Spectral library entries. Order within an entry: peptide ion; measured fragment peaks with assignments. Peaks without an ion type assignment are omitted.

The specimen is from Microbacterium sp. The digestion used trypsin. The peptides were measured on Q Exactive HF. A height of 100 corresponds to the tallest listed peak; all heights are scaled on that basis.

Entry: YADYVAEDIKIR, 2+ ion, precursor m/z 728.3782
136.0758 80 imm(Y)
175.1199 24 y1
207.1124 38 a2
235.1071 10 b2
251.1014 12 internal DY-CO
279.0950 8 internal DY
350.1340 54 b3
529.3794 15 y4
644.4116 11 y5
844.4879 100 y7
943.5479 34 y8
1106.6184 11 y9
1221.6469 33 y10
Estimated confidence: 99%